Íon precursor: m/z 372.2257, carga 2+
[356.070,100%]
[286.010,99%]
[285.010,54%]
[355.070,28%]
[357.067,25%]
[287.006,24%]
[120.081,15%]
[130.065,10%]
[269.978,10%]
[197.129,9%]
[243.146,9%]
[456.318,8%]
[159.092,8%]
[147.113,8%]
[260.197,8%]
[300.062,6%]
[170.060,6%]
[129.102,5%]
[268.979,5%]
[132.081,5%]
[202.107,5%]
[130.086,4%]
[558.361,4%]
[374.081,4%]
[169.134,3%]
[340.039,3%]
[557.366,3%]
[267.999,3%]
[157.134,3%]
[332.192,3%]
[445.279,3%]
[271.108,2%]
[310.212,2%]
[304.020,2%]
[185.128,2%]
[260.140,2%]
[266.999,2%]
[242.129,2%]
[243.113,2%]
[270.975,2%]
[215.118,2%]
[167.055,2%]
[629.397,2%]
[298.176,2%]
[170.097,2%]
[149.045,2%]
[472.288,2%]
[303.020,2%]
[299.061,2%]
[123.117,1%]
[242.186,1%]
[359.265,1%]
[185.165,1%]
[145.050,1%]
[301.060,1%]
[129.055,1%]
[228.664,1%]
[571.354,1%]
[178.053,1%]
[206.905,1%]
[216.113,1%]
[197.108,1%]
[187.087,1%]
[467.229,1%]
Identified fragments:
- y1-H2O, 129.10
- y1-NH3, 130.09
- y1, 147.11
- y2-H2O, 242.19
- y2, 260.20
- b5-NH3, 467.23
- y5, 558.36
- y6, 629.40
Possible identities:
- NAANLIK: 65%
- another sequence or form: 35%

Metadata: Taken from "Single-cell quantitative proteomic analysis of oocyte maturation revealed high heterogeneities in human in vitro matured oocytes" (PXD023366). The biological source of the sample is Homo sapiens. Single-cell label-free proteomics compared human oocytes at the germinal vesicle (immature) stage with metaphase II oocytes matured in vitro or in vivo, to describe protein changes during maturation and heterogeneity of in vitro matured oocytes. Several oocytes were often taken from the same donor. Sample conditions: material: oocyte (single cell); time: germinal vesicle stage; treatment: none (immature). Protease for the digest: trypsin. Precursors were fragmented using HCD; instrument: Q Exactive HF.